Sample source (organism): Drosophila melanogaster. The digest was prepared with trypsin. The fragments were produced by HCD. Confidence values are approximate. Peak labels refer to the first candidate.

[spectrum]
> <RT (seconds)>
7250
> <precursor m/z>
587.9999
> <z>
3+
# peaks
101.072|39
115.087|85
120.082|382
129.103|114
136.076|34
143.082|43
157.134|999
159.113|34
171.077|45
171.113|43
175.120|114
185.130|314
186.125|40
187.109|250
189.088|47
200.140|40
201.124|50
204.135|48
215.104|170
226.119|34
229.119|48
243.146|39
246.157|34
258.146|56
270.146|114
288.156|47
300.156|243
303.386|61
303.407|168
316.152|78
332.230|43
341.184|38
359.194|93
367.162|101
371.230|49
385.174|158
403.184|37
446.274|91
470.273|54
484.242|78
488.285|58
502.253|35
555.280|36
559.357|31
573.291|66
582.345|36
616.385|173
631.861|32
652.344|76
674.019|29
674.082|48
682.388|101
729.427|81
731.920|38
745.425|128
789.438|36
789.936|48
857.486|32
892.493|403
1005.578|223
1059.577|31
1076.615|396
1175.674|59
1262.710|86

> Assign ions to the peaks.
F immonium (120.082); y1-H2O (129.103); a2 (157.134); internal-TS-H2O (171.077); internal-VA (171.113); b2 (185.130); y2-H2O (186.125); y2-NH3 (187.109); internal-TS (189.088); internal-VT (201.124); y2 (204.135); internal-DV (215.104); internal-LD (229.119); internal-NK (243.146); internal-SVA (258.146); internal-VTS-H2O (270.146); internal-VTS (288.156); b3 (300.156); internal-DVT (316.152); y3 (332.230); internal-TSVA (359.194); internal-SVAI (371.230); internal-DVTS (403.184); y4 (446.274); y14³⁺ (488.285); y5 (559.357); y6 (616.385); y12²⁺ (631.861); y13²⁺ (682.388); y14²⁺ (731.920); y7 (745.425); y15²⁺ (789.438); y15²⁺ 13C (789.936); y8 (892.493); y9 (1005.578); y10 (1076.615); y11 (1175.674); y12 (1262.710)

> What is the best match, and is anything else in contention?
ALDVTSVAIFEGINKGK
Estimated probability: 0.99